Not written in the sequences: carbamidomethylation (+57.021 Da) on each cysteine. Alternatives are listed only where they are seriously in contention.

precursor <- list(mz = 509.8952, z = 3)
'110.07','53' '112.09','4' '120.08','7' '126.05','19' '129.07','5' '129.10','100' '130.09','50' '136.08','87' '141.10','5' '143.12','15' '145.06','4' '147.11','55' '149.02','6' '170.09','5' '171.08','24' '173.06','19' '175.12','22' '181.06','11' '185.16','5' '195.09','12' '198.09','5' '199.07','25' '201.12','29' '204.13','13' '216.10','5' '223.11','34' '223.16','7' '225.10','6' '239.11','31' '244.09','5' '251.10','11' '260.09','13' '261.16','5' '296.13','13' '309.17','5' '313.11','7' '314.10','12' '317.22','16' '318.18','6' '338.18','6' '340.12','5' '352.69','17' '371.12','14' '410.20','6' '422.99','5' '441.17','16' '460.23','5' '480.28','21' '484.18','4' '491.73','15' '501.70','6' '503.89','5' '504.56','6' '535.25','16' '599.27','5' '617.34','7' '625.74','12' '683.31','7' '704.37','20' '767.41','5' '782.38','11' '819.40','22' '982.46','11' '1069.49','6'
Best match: QSDGASYDSHYGIK
Confidence: 0.99
PTMs: none | Calculated mass: 1526.6638 Da | Share of listed intensity explained: 70% | Precursor neutral mass: 1526.664 Da
What each peak is: y1 = 147.11, y3 = 317.22, y4 = 480.28, y5 = 617.34, y5²⁺ = 309.17, y6 = 704.37, y6²⁺ = 352.69, y7 = 819.40, y7²⁺ = 410.20, y8 = 982.46, y8²⁺ = 491.73, y9 = 1069.49, y9²⁺ = 535.25, b2 = 216.10, y1-H2O = 129.10, y1-NH3 = 130.09, b2-H2O = 198.09, b2-NH3 = 199.07, b3-H2O = 313.11, b3-NH3 = 314.10, b4-NH3 = 371.12, b5-H2O = 441.17, b12-H2O²⁺ = 625.74, parent-H2O³⁺ = 503.89, int GA = 129.07, int DG-CO = 145.06, int DG = 173.06, int SY-CO = 223.11, int SH = 225.10, int DGA = 244.09, int SY = 251.10, int SDG = 260.09, int DSH = 340.12, Imm-H = 110.07, Imm-Y = 136.08

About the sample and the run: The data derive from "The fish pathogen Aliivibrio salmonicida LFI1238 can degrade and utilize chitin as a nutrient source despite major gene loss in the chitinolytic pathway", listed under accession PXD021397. Biological source: Aliivibrio salmonicida LFI1238. The study tests whether the fish pathogen Aliivibrio salmonicida LFI1238 can degrade and use chitin despite gene decay in its chitinolytic pathway. Proteomics was done on cultures grown on beta-chitin as the sole carbon source, split into supernatant, cell pellet and substrate-bound fractions, to detect the chitinase and lytic polysaccharide monooxygenases. Sample details: strain: LFI1238; medium: minimal medium with 1% beta-chitin as sole carbon source; time: mid-exponential phase. Enzyme: trypsin. Acquired on Q Exactive with HCD.